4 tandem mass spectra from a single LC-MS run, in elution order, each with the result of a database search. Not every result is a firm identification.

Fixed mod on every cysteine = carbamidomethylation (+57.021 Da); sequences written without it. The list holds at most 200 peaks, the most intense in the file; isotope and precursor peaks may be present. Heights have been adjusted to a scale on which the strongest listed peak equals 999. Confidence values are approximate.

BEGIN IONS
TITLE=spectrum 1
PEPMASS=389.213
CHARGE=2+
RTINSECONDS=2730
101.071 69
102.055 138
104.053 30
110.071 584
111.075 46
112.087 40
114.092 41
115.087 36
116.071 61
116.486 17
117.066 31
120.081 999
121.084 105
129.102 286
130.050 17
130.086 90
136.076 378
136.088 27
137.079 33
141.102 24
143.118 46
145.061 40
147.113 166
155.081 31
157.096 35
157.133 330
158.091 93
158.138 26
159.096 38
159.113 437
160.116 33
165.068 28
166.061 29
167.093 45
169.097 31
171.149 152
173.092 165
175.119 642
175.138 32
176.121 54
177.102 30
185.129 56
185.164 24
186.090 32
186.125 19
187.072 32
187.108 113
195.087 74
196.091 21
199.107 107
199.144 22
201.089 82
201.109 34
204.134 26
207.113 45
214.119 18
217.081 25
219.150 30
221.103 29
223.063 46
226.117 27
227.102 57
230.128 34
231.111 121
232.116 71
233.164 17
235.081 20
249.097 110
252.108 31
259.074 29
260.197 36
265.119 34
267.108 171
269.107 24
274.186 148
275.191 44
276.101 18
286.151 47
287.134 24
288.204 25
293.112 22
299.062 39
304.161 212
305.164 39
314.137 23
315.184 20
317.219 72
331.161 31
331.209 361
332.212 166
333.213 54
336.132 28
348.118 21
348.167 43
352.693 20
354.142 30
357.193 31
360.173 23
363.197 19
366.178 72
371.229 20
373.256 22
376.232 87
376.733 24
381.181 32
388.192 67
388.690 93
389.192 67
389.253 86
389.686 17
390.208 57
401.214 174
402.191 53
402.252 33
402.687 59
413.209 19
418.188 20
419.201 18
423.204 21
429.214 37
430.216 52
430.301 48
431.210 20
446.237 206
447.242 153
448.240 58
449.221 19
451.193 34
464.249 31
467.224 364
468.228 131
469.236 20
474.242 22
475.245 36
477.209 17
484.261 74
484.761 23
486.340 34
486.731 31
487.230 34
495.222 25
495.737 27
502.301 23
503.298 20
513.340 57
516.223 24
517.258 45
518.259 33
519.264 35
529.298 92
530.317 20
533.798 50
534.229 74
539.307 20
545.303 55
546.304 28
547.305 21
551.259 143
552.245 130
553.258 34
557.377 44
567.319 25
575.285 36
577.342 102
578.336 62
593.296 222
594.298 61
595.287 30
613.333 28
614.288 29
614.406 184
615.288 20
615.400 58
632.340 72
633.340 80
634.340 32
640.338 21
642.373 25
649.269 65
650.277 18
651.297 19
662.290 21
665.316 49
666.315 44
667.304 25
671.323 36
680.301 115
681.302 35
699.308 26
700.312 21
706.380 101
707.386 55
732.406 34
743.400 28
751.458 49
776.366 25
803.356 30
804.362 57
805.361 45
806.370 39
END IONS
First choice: AIEM(+15.99)LGK [70%] / AEM(+15.99)LGIK [10%]
Another sequence also explains some of the peaks.
Peak identities (first sequence):
- immonium E, 102.055
- immonium M, 104.053
- y1-H2O+, 129.102
- y1-NH3+, 130.086
- y1+, 147.113
- a2+, 157.133
- a2+ isotope, 158.138
- b2+, 185.129
- y2-H2O+, 186.125
- y2-NH3+, 187.108
- y2+, 204.134
- y3+, 317.219
- y4+, 464.249
- y5-CH4SO+, 529.298
- y5-H2O+, 575.285
- y5+, 593.296
- y5+ isotope, 594.298
- y6+, 706.380
- y6+ isotope, 707.386
Probable second peptide in the scan: VVSEHGALVVR (3+, m/z 389.23): y1+ 175.119, b2+ 199.144, y2+ 274.186, y3+ 373.256, y4+ 486.340, y5+ 557.377, y7+ 751.458

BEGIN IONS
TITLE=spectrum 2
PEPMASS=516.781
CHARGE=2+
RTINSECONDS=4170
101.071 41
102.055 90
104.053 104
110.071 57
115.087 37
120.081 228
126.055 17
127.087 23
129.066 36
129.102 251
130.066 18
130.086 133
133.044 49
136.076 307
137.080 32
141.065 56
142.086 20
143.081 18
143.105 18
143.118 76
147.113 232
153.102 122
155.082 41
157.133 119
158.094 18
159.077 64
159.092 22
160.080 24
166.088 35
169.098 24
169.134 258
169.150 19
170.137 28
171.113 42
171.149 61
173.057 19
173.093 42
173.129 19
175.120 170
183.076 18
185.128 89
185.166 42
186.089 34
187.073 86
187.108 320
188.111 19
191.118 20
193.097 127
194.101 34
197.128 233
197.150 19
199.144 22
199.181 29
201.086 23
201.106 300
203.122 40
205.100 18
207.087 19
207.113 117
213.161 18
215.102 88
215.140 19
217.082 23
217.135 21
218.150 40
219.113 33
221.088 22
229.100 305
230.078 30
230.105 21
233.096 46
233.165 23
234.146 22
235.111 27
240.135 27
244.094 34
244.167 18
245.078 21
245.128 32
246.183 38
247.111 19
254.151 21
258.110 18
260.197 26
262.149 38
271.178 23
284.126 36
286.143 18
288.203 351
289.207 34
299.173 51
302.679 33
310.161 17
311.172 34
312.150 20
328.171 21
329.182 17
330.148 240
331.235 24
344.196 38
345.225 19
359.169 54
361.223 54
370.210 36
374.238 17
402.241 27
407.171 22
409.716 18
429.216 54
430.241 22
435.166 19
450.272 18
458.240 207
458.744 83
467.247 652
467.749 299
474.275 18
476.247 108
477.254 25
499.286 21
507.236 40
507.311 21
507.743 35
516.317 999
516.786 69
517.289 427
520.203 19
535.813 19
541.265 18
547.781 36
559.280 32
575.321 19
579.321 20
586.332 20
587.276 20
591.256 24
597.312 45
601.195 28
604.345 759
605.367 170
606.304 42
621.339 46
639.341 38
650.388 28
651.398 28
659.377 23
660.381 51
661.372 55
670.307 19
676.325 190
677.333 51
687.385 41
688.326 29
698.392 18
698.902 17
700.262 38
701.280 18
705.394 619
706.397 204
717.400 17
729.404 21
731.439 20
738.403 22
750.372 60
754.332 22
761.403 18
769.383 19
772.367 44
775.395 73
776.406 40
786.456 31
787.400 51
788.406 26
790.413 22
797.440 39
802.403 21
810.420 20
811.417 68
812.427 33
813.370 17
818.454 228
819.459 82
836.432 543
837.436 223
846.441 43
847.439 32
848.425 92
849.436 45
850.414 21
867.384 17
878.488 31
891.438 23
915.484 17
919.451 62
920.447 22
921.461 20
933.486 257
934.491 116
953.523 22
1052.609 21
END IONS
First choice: VPMTPGGFVK [99%]
Modifications: none
Backbone bonds with an ion: 8 of 9
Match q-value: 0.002
Peak identities:
- immonium M, 104.053
- immonium F, 120.081
- int(PG-CO), 127.087
- y1-H2O+, 129.102
- y1-NH3+, 130.086
- y1+, 147.113
- int(PG), 155.082
- a2+, 169.134
- a2+ isotope, 170.137
- b2+, 197.128
- int(PM-CO), 201.106
- int(MT-CO), 205.100
- int(PM), 229.100
- int(PM) isotope, 230.105
- int(MT), 233.096
- y2+, 246.183
- y5++, 254.151
- y6++, 302.679
- b3-H2O+, 310.161
- b3+, 328.171
- int(PMT), 330.148
- y7-H2O++, 344.196
- int(PGGF), 359.169
- y8-H2O++, 409.716
- b4+, 429.216
- y4+, 450.272
- y9-H2O++, 458.240
- y9-H2O++ isotope, 458.744
- y9++, 467.247
- y9++ isotope, 467.749
- y6+, 604.345
- y7-H2O+, 687.385
- y7+, 705.394
- y7+ isotope, 706.397
- y8+, 836.432
- y8+ isotope, 837.436
- y9-H2O+, 915.484
- y9+, 933.486
- y9+ isotope, 934.491
Probable second peptide in the scan: AYDSTYAVAEDVSR (3+, m/z 516.24): y1+ 175.120, y2+ 262.149, y4+ 476.247, y6+ 676.325, b6+ 701.280, y7+ 775.395

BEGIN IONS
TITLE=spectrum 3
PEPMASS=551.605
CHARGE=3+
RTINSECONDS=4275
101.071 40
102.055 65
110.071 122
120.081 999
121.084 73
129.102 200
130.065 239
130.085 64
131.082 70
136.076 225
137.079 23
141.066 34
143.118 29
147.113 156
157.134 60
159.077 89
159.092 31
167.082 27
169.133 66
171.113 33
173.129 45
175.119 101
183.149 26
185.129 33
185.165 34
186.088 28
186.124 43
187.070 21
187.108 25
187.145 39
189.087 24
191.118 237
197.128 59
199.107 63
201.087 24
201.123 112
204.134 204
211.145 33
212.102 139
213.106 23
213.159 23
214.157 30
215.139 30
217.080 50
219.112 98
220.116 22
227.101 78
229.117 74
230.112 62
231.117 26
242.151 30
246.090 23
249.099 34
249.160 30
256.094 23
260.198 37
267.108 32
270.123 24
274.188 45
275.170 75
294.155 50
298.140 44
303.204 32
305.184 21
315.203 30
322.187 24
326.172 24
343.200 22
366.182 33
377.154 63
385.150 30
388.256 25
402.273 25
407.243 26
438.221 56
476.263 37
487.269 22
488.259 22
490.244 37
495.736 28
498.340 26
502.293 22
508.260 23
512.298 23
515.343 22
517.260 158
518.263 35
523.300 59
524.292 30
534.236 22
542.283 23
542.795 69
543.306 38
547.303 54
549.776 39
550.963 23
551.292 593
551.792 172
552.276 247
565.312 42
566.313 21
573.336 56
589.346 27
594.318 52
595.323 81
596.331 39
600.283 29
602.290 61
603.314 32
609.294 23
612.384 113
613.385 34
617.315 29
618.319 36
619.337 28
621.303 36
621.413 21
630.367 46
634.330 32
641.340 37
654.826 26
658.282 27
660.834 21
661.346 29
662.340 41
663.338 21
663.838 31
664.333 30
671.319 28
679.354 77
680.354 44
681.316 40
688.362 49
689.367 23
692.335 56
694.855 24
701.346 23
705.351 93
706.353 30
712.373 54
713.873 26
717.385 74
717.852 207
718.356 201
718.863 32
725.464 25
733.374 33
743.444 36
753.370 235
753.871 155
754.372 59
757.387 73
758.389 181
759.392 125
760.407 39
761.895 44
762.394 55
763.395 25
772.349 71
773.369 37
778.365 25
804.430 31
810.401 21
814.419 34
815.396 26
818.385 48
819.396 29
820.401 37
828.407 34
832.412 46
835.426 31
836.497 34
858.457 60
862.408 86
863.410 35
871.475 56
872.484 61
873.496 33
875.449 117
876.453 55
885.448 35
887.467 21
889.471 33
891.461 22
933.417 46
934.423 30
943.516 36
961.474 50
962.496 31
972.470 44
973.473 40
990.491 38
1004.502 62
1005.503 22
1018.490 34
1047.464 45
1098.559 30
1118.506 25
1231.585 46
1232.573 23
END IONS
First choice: FANDRVDFDANLAGK [99%]
Modifications: none
Backbone bonds with an ion: 12 of 14
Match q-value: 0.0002
Peak identities:
- immonium F, 120.081
- immonium F isotope, 121.084
- y1-H2O+, 129.102
- y1-NH3+, 130.085
- y1+, 147.113
- y2-H2O+, 186.124
- y2-NH3+, 187.108
- a2+, 191.118
- y2+, 204.134
- b2+, 219.112
- b2+ isotope, 220.116
- int(LAG), 242.151
- y3+, 275.170
- y4+, 388.256
- y5+, 502.293
- y6+, 573.336
- y11++, 603.314
- y12++, 660.834
- b12-NH3++, 681.316
- y7+, 688.362
- y7+ isotope, 689.367
- y13++, 717.852
- y13++ isotope, 718.356
- y13++ 2nd isotope, 718.863
- y14++, 753.370
- y14++ isotope, 753.871
- y14++ 2nd isotope, 754.372
- b7+, 818.385
- y8+, 835.426
Probable second peptide in the scan: VGHISANPVEVHVEADASELK (4+, m/z 551.03): y2+ 260.198, b3+ 294.155, b6+ 565.312, b7+ 679.354, y7+ 733.374, y8+ 862.408

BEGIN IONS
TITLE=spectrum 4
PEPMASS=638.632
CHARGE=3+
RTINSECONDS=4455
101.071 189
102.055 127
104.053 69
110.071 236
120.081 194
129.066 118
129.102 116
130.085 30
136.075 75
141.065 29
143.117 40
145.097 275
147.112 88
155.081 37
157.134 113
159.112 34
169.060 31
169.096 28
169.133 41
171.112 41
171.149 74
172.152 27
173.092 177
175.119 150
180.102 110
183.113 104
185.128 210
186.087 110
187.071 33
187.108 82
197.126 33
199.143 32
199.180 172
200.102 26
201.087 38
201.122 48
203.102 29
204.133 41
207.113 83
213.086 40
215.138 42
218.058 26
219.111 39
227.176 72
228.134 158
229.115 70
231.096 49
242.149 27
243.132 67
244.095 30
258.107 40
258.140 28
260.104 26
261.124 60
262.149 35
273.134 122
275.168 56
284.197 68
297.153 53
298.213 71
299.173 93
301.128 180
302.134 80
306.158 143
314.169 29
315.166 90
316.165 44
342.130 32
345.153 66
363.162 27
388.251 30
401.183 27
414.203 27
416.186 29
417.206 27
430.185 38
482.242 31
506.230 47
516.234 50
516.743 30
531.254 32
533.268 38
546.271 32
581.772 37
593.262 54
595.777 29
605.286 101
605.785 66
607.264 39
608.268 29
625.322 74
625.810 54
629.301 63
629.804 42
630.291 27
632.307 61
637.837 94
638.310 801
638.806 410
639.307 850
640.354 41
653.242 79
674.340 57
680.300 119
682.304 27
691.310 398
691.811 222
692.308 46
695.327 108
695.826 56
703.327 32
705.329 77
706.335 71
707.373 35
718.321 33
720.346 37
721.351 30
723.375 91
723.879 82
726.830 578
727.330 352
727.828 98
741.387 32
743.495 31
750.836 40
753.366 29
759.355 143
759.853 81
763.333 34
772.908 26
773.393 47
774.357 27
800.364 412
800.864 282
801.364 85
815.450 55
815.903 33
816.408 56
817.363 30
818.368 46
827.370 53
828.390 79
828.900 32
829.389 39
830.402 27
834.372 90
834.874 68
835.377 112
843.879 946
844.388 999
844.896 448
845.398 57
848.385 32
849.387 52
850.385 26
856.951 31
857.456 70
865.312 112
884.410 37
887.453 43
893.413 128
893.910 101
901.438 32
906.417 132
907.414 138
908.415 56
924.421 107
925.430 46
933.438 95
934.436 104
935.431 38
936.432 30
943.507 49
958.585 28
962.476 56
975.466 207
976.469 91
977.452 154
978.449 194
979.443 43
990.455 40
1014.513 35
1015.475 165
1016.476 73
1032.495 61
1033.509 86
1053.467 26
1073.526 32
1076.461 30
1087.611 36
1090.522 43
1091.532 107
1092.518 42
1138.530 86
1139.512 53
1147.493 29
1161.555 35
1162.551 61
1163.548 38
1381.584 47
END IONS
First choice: GAVSFAGDREPFSSAEMR [99%]
Modifications: none
Backbone bonds with an ion: 12 of 17
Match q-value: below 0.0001
Peak identities:
- a2+, 101.071
- immonium E, 102.055
- immonium M, 104.053
- immonium F, 120.081
- b2+, 129.066
- int(AV-CO), 143.117
- int(VS-CO), 159.112
- int(VS-H2O), 169.096
- int(AV), 171.112
- int(AE-CO), 173.092
- y1+, 175.119
- int(VS), 187.108
- int(AE), 201.087
- int(FA), 219.111
- b3+, 228.134
- b4-H2O+, 297.153
- y2+, 306.158
- b4+, 315.166
- b6+, 533.268
- y10++, 605.286
- y10++ isotope, 605.785
- y6+, 680.300
- y12-H2O++, 682.304
- y12++, 691.310
- y12++ isotope, 691.811
- y12++ 2nd isotope, 692.308
- y13-NH3++, 718.321
- y13++, 726.830
- y13++ isotope, 727.330
- y13++ 2nd isotope, 727.828
- y14++, 800.364
- y14++ isotope, 800.864
- y14++ 2nd isotope, 801.364
- y7+, 827.370
- y15++, 843.879
- y15++ isotope, 844.388
- y15++ 2nd isotope, 844.896
- y15++ 3rd isotope, 845.398
- y16-H2O++, 884.410
- y16++, 893.413
- y16++ isotope, 893.910
- y8-H2O+, 906.417
- y8-H2O+ isotope, 907.414
- y8-H2O+ 2nd isotope, 908.415
- y8+, 924.421
- y8+ isotope, 925.430
- b10+, 990.455
- y9+, 1053.467
Probable second peptide in the scan: LAIAGELTEDSR (2+, m/z 637.83): b2+ 185.128, y2+ 262.149, b3+ 298.213, y5+ 607.264, y6+ 720.346, y9+ 977.452

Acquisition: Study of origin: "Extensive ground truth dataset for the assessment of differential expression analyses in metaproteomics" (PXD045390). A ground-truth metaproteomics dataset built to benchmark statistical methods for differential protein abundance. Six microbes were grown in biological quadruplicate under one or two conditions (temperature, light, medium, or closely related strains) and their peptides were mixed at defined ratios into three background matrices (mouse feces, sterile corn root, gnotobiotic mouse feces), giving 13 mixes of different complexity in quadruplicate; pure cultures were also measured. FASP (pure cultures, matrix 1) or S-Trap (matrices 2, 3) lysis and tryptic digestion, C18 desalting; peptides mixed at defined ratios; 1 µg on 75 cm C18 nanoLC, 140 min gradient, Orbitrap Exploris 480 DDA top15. Proteins were cut into peptides with trypsin. MS/MS on Orbitrap Exploris 480, fragmentation by HCD.